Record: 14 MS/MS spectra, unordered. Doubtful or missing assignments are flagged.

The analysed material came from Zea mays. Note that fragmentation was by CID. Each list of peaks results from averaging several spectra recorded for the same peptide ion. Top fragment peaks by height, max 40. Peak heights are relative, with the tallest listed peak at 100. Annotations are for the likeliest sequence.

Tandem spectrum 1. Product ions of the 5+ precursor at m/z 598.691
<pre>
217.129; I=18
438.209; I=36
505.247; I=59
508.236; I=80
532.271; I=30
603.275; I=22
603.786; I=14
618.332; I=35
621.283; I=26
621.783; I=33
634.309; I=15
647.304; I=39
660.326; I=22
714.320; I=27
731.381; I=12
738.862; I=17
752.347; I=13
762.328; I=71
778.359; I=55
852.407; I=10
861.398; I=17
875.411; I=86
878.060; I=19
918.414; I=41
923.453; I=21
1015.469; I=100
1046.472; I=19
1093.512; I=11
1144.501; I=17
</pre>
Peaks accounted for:
532.27,y4
647.30,y5 +D
762.33,y6 +D
861.40,y7 +V
918.41,y8 +G
1015.47,y9 +P
508.24,y9^2+
1144.50,y10 +E
621.28,y11^2+ +P
714.32,y12^2+ +W
878.06,y22^3+
923.45,b15^2+
1093.51,y18-18^2+
217.13,a2
621.78,y11^2+ isotope
First choice: MLLNEGQIHLFEHWPEPGVDDDNKR
Chance of being right: 0.90
Mods: none
Order not fixed by the main ion series: M1-L3, N4-H13, D22-R25

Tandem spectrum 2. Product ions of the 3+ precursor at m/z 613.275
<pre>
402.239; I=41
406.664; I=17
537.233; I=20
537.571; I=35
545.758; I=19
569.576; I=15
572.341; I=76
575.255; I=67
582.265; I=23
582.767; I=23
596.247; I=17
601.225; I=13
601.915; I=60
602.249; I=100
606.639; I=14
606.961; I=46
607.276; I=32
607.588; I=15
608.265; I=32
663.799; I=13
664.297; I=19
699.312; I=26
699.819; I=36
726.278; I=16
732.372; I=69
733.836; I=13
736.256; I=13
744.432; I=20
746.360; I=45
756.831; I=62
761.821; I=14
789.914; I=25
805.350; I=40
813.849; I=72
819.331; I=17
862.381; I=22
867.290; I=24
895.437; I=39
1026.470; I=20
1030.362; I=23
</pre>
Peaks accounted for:
402.24,y3 +VQR
572.34,y5 +GI
732.37,y6 +C(cam)
895.44,y7 +Y
1026.47,y8 +M
582.27,y9^2+ +H
663.80,y10^2+ +Y
699.31,y11^2+ +A
756.83,y12^2+ +N(deam)
813.85,y13^2+ +N
862.38,y14^2+ +P
575.26,y14^3+
406.66,b7^2+
805.35,y13-17^2+
607.59,p-17^3+
582.77,y9^2+ isotope
664.30,y10^2+ isotope
699.82,y11^2+ isotope
First choice: NPNN(deam)AYHMYC(cam)GIVQR
Chance of being right: 0.90
Next best: NPN(deam)NAYHMYC(cam)GIVQR, 0.10
The doubt is over which residue is modified.
Mods: deamidation on N4 and carbamidomethylation on C10
Order not fixed by the main ion series: G11-I12, V13-R15

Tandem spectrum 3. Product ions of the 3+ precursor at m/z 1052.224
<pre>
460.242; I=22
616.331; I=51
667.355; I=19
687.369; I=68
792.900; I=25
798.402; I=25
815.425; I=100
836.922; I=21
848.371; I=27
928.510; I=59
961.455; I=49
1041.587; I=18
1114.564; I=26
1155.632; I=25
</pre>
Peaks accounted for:
460.24,y4
616.33,y6 +GV
687.37,y7 +A
815.43,y8 +Q
928.51,y9 +I
1041.59,y10 +L
1155.63,y11 +N
848.37,b7
961.46,b8 +I
798.40,y8-17
667.36,int PEVDLI
First choice: MYPEVDLIGGNVVTIAQAQNLIQAGVDGLR
Chance of being right: 0.90
Mods: none
Order not fixed by the main ion series: M1-L7, G9-Q19, G25-V26, D27-R30

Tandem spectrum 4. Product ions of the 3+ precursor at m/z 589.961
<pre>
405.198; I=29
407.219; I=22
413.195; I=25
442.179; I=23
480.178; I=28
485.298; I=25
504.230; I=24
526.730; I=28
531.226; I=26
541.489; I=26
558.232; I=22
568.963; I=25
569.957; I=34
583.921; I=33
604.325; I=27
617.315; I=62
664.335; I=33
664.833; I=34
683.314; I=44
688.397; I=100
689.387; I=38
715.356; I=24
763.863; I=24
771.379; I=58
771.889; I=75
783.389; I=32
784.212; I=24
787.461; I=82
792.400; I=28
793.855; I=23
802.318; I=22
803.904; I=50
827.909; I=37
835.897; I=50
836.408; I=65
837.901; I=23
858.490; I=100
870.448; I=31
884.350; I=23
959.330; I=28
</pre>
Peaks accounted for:
405.20,y3 +TER
688.40,y6 +GIL
787.46,y7 +V
858.49,y8 +A
664.34,y13^2+
771.38,y15^2+ +DV
835.90,y16^2+ +E
803.90,y16-64^2+
664.83,y13^2+ isotope
771.89,y15^2+ isotope
836.41,y16^2+ isotope
First choice: PEDVGGM(ox)HAAVGILTER
Chance of being right: 0.90
Mods: oxidation on M7
From protein: Pyruvate, phosphate dikinase 1, chloroplastic (PPDK1, P11155)
Order not fixed by the main ion series: D3-V4, G5-A9, G12-L14, T15-R17

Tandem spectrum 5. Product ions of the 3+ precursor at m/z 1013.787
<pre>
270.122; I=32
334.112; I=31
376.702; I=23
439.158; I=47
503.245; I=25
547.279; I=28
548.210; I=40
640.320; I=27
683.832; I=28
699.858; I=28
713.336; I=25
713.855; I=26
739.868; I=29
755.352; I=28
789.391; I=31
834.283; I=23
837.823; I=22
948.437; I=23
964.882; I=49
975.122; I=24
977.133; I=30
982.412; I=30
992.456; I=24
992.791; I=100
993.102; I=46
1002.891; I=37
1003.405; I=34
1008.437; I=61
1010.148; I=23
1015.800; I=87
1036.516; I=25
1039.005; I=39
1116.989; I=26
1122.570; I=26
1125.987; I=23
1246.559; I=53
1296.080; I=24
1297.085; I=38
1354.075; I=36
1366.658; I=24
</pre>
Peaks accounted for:
755.35,y7
1036.52,y10 +PAI
547.28,y11^2+ +G
640.32,y12^2+ +W
1366.66,y13 +S
683.83,y13^2+
1039.01,y19^2+
1246.56,y23^2+
1296.08,y24^2+ +V
334.11,b2 +M(ox)W
548.21,b4 +DV
834.28,b7 +DGN
948.44,y18-18^2+
270.12,b2-64
439.16,int HADD
First choice: M(ox)WDVDGNEYIDYVGSWGPAIIGHADDK
Chance of being right: 0.70
Next best: MW(ox)DVDGNEYIDYVGSWGPAIIGHADDK, 0.20
The doubt is over which residue is modified.

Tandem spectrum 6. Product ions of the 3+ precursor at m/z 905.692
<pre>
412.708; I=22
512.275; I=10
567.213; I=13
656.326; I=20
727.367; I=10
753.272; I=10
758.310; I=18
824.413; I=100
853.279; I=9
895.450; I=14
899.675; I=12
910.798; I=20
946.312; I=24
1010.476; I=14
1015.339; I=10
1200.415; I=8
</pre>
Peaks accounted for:
512.28,y6
656.33,y8 +GS
727.37,y9 +A
824.41,y10 +P
412.71,y10^2+
895.45,y11 +A
1010.48,y12 +D
758.31,y17^2+
567.21,b5
753.27,b7 +GE
1015.34,b9 +DM(ox)
1200.42,b12 +GGA
899.68,p-18^3+
First choice: M(ox)YQGAGEDM(ox)GGAGGM(ox)DEDAPAGSGGPGPK
Chance of being right: 0.90
Mods: oxidation on M1, oxidation on M9 and oxidation on M15
Order not fixed by the main ion series: M1-A5, G6-E7, D8-M9, G10-A12, G13-E17, G22-S23, G24-K29

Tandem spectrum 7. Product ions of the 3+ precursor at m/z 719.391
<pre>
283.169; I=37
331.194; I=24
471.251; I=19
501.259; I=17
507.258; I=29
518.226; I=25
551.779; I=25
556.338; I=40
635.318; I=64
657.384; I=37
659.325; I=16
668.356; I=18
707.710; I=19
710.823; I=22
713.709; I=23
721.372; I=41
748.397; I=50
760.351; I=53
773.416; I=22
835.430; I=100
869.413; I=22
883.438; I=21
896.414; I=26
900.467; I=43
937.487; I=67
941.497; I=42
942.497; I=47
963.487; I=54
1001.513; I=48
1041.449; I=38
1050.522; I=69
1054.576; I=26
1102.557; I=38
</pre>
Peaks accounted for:
331.19,y3 +PSK
556.34,y5 +PK
657.38,y6 +T
900.47,y8 +QD
1001.51,y9 +T
501.26,y9^2+
1102.56,y10 +T
551.78,y10^2+
937.49,y17^2+
283.17,b3 +PGK
941.50,b9
471.25,b9^2+
1054.58,b10 +I
883.44,y8-17
713.71,p-17^3+
659.33,int PLTFAE
942.50,b9 isotope
First choice: PGKPLTFAEITTQDTPKPSK
Chance of being right: 0.90
Mods: none
Order not fixed by the main ion series: P1-K3, P4-E9, Q13-D14, P16-K17, P18-K20

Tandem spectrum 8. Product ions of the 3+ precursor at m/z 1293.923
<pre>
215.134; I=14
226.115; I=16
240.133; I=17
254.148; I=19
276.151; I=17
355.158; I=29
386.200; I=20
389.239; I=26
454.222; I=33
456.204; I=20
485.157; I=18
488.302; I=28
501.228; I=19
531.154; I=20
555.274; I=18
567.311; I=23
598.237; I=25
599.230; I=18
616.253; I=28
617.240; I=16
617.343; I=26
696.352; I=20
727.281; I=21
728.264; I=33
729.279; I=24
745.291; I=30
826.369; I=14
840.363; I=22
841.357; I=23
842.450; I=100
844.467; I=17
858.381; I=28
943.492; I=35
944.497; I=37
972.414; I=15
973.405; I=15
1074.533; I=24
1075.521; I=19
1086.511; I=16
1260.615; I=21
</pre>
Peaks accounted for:
276.15,y2 +EK
389.24,y3 +I
488.30,y4 +V
617.34,y5 +E
842.45,y7 +PQ
943.49,y8 +T
1074.53,y9 +M
1260.62,y10 +W
215.13,b2 +LT
386.20,b4 +GN
501.23,b5 +D
616.25,b6 +D
745.29,b7 +E
858.38,b8 +I
972.41,b9 +N
254.15,b3-18
598.24,b6-18
599.23,b6-17
727.28,b7-18
728.26,b7-17
840.36,b8-18
841.36,b8-17
226.12,int PQ
355.16,int PQE
454.22,int PQEV
456.20,int TPQE
567.31,int PQEVI
696.35,int PQEVIE
729.28,b7-17 isotope
944.50,y8 isotope
973.41,b9 isotope
1075.52,y9 isotope
First choice: LTGNDDEINLN(deam)GDGSEKPEFGEWTWMTPQEVIEK
Chance of being right: 0.75
Next best: LTGNDDEIN(deam)LNGDGSEKPEFGEWTWMTPQEVIEK, 0.15
The doubt is over which residue is modified.

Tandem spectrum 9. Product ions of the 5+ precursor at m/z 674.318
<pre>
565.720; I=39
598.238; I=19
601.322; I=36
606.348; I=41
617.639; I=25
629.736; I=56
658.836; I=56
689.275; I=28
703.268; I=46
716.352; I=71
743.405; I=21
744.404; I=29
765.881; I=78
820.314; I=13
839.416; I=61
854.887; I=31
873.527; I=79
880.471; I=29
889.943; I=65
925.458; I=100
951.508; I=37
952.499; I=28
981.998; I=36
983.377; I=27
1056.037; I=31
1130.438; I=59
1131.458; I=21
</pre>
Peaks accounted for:
606.35,y5
743.41,y6 +H
880.47,y7 +H
951.51,y8 +A
601.32,y10^2+ +HI
658.84,y11^2+ +D
716.35,y12^2+ +D
765.88,y13^2+ +V
839.42,y14^2+ +F
889.94,y15^2+ +T
925.46,y16^2+ +A
982.00,y17^2+ +I
629.74,b10^2+
703.27,b11^2+ +F
952.50,y8 isotope
First choice: M(ox)QPGYDHSYYFIATFVDDHIAHHAQFLK
Chance of being right: 0.90
Mods: oxidation on M1
Order not fixed by the main ion series: M1-Y10, H19-I20, A24-K28

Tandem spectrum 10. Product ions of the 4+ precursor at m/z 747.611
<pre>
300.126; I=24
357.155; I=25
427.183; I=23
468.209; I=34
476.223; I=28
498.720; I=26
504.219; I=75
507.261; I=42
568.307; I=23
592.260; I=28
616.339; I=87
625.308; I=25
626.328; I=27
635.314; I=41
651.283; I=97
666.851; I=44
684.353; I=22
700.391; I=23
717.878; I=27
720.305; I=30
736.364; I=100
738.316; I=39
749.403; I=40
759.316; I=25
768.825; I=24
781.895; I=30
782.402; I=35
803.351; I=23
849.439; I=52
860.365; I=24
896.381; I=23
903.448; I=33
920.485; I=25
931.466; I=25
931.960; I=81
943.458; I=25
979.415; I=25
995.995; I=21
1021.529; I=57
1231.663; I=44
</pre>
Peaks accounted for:
507.26,y4
635.31,y5 +Q
736.36,y6 +T
849.44,y7 +I
920.49,y8 +A
1021.53,y9 +T
1231.66,y11 +PL
616.34,y11^2+
666.85,y12^2+ +T
781.90,y14^2+ +ET
903.45,y17^2+ +GGQ(deam)
931.96,y18^2+ +G
996.00,y19^2+ +Q
357.16,b4
504.22,b5 +F
651.28,b6 +F
738.32,b7 +S
896.38,b9 +TG
720.31,b7-18
979.42,b10-18
476.22,a5
300.13,int QGGG
782.40,y14^2+ isotope
First choice: PAGMFFSTGTQGGGQ(deam)ETTPLTAITQLTHH
Chance of being right: 0.85
Next best: PAGMFFSTGTQ(deam)GGGQETTPLTAITQLTHH, 0.15
The doubt is over which residue is modified.
Mods: deamidation on Q15
Order not fixed by the main ion series: P1-M4, T8-G9, G13-Q15, E16-T17, P19-L20, L26-H29

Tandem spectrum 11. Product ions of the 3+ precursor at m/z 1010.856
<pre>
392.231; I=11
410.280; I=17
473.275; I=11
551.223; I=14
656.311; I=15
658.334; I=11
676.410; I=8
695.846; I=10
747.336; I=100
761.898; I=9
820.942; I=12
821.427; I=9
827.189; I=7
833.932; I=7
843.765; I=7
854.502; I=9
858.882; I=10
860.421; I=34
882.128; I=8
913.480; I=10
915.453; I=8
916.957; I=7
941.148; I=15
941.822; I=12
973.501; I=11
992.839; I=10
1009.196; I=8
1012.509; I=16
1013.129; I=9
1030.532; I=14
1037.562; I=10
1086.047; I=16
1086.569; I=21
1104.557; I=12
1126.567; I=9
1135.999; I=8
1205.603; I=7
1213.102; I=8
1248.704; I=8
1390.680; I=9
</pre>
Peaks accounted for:
551.22,y4
747.34,y6 +PV
860.42,y7 +L
973.50,y8 +I
1086.57,y9 +L
820.94,y14^2+
473.28,b4
1126.57,b10
1390.68,b12 +YT
First choice: M(ox)LIVPDVQDVYTPLQTDLILPVSEC(cam)R
Chance of being right: 0.90
Mods: oxidation on M1 and carbamidomethylation on C25
Order not fixed by the main ion series: M1-V4, P5-V10, Y11-T12, P13-D17, P21-V22, S23-R26

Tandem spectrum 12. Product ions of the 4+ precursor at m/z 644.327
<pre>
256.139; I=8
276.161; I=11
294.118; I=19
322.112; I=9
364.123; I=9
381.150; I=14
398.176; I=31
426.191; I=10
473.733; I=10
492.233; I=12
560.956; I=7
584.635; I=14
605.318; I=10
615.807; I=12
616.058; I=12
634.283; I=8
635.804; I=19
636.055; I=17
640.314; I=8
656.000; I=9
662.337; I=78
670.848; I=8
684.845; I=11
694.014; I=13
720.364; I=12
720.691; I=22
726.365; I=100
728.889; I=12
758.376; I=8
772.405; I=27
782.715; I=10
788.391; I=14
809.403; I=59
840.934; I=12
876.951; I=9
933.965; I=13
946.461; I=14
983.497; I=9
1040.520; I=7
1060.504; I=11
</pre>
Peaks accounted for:
276.16,y2 +TR
492.23,y4 +SE
605.32,y5 +L
662.34,y6 +G
809.40,y7 +F
946.46,y8 +H
473.73,y8^2+
1060.50,y9 +N
728.89,y13^2+
772.41,y14^2+ +S
840.93,y15^2+ +H
560.96,y15^3+
584.64,y16^3+ +A
933.97,y17^2+ +D
983.50,y18^2+ +V
656.00,y18^3+
1040.52,y19^2+ +N
694.01,y19^3+
726.37,y20^3+ +P
788.39,y21^3+ +W
615.81,y22^4+ +P
398.18,b3 +NPW
381.15,b3-17
426.19,int PNVD
634.28,int PNVDAH
616.06,y22^4+ isotope
First choice: NPWPNVDAHSGLLLNHFGLSETR
Chance of being right: 0.99
Mods: none
Order not fixed by the main ion series: G11-L14, S20-E21, T22-R23

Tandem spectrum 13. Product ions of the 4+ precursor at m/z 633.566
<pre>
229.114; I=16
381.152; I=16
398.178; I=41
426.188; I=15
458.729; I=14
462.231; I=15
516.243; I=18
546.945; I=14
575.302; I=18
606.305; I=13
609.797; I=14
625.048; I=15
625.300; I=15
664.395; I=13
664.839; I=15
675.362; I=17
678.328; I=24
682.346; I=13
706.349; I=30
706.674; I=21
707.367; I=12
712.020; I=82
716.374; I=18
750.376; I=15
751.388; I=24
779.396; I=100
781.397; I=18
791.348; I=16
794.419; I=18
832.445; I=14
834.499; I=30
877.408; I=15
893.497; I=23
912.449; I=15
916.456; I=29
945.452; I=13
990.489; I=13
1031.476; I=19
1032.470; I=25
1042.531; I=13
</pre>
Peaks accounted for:
462.23,y4
575.30,y5 +L
779.40,y7 +FG
916.46,y8 +H
458.73,y8^2+
707.37,y13^2+
912.45,y17^2+
712.02,y20^3+ +PNV
398.18,b3 +NPW
1031.48,b9
516.24,b9^2+
381.15,b3-17
229.11,int LN(deam)
426.19,int PNVD
First choice: NPWPNVDAHSGVLLN(deam)HFGLSEAR
Chance of being right: 0.90
Mods: deamidation on N15
Order not fixed by the main ion series: N1-W3, P4-V6, D7-H9, G11-N15, F17-G18, S20-R23

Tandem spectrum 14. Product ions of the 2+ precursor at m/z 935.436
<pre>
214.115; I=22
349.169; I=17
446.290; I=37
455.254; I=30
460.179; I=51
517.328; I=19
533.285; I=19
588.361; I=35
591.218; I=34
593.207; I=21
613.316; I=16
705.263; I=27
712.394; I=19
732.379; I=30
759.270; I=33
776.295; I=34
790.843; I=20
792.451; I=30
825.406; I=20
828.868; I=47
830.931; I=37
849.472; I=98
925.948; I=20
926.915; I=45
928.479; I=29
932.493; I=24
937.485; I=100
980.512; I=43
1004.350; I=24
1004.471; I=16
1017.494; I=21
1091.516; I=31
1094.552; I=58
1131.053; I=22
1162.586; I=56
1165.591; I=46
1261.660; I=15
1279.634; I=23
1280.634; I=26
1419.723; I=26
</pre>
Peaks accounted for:
446.29,y4
517.33,y5 +A
588.36,y6 +A
792.45,y8 +GF
849.47,y9 +G
980.51,y10 +M
1094.55,y11 +N
1165.59,y12 +A
1279.63,y13 +N
828.87,y16^2+ +MDM
214.12,b2 +NV
460.18,b4 +MD
591.22,b5 +M
705.26,b6 +N
776.30,b7 +A
759.27,b7-17
1004.35,b9-17
926.92,p-17^2+
1280.63,y13 isotope
First choice: NVMDMNANMGGFAASLVK
Chance of being right: 0.99
Mods: none
Order not fixed by the main ion series: N1-V2, M3-D4, G11-F12, S15-K18